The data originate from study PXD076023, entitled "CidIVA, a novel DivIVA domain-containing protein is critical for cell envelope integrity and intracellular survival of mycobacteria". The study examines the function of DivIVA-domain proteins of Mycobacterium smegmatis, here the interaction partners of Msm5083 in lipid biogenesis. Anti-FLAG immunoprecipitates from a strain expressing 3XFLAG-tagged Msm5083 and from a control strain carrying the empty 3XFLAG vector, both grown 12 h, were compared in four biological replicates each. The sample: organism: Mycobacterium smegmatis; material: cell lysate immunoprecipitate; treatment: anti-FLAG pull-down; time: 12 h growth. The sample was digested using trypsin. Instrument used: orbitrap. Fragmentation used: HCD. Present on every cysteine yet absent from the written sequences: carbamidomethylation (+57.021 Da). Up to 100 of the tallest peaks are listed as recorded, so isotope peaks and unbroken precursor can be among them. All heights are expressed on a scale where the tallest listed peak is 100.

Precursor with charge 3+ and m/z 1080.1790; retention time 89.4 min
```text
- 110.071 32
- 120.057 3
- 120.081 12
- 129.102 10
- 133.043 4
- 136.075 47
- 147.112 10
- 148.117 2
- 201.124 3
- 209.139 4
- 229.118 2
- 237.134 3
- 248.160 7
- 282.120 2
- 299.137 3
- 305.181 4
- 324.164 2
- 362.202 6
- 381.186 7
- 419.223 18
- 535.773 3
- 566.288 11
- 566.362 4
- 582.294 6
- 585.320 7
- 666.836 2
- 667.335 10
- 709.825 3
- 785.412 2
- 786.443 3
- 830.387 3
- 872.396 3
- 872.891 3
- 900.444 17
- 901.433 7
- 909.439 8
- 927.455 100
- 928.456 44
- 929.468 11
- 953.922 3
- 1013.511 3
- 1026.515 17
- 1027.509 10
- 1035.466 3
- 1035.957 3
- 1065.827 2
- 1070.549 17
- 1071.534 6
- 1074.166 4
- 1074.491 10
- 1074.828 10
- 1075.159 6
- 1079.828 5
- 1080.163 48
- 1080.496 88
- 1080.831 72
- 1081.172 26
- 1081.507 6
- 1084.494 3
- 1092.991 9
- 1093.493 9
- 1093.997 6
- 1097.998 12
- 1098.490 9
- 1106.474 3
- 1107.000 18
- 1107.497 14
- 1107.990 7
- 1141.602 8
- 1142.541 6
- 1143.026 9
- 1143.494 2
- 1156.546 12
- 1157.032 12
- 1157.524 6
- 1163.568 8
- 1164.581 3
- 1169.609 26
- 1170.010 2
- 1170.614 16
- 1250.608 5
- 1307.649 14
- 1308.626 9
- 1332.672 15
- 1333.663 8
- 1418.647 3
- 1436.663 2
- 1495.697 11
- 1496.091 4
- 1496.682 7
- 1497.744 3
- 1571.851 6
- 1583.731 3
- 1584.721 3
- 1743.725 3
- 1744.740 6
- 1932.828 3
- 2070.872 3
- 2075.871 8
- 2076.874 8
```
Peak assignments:
y1: 147.11
y2: 248.16
y3: 305.18
y4: 362.20
y5: 419.22
y6: 566.29
y7: 667.34
y8: 830.39
y9: 927.46
y10: 1026.52
y11: 1163.57
y11^2: 582.29
y12: 1250.61
y13: 1307.65
y14: 1436.66
y15: 1583.73
y16^2: 872.40
y17^2: 953.92
y18^2: 1035.47
b2: 201.12
b7: 785.41
b8: 900.44
b9: 1013.51
b10: 1070.55
b10^2: 535.77
b11: 1169.61
b11^2: 585.32
b12: 1332.67
b12^2: 666.84
b19^2: 1107.00
b20^2: 1156.55
y1-H2O: 129.10
y9-H2O: 909.44
y14-H2O: 1418.65
y14-H2O^2: 709.83
b19-H2O^2: 1098.00
parent-H2O^3: 1074.17
parent-NH3^3: 1074.49
int. HV-CO: 209.14
int. VE: 229.12
int. HV: 237.13
int. GSH: 282.12
int. SHV: 324.16
int. GSHV: 381.19
imm H: 110.07
imm F: 120.08
imm C(cam): 133.04
imm Y: 136.08
y1 iso1: 148.12
y16^2 iso1: 872.89
y9 iso1: 928.46
parent-NH3^3 iso1: 1074.83
parent-NH3^3 iso2: 1075.16
b19^2 iso1: 1107.50
b19^2 iso2: 1107.99
y11 iso1: 1164.58
b11 iso1: 1170.61
y15 iso1: 1584.72
Leading candidate: ISRVEAEDLGVYYCFQ(+0.98)GSHVPYTFGGGTK
Conf.: 0.95
Not ruled out: nothing close
Mods: deamidation on Q16
Mass error: +2.3 ppm
Share of listed intensity explained: 58%
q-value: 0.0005
Neutral mass: 3237.515 Da
Stretches of unproven order: I1-S2, R3-E7